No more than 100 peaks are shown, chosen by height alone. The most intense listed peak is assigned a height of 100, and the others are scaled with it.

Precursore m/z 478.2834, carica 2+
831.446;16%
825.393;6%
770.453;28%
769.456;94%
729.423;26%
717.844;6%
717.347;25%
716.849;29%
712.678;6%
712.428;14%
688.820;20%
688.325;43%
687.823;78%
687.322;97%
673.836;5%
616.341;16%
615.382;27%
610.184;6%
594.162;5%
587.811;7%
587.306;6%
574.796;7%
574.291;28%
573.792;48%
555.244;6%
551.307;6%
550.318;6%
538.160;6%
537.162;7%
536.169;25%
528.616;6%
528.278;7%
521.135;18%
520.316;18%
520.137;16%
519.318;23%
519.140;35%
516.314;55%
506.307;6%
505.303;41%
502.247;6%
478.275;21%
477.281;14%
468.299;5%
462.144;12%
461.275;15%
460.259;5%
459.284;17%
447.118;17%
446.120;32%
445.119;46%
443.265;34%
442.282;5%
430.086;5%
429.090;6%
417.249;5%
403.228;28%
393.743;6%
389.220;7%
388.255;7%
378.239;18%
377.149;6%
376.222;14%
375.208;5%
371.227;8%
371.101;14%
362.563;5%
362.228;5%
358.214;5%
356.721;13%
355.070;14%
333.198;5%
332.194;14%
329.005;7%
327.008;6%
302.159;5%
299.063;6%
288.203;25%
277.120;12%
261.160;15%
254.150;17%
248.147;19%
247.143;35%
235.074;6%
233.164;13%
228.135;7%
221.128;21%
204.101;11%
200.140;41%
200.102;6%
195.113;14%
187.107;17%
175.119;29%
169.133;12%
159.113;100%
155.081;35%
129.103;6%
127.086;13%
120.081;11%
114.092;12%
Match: SVGPVLIDR
P(correct): 99%
Precursor error: +2.5 ppm
Matched intensity: 24%
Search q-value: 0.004
Protein match: Probable beta-glucosidase A (bglA, Q4WJJ3)
Neutral mass: 954.552 Da
Stretches of unproven order: S1-V2, I7-D8
Annotated peaks:
  175.119 y(1)+
  403.228 y(3)+
  516.314 y(4)+
  615.382 y(5)+
  712.428 y(6)+
  356.721 y(6)++
  769.456 y(7)+
  187.107 b(2)+
  376.222 y(7)-H2O++
  159.113 a(2)+
  254.150 internal-VGP
  770.453 y(7)+ isotope

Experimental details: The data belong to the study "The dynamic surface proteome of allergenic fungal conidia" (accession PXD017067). The peptides come from proteins digested with trypsin. The instrument in this experiment was Q Exactive.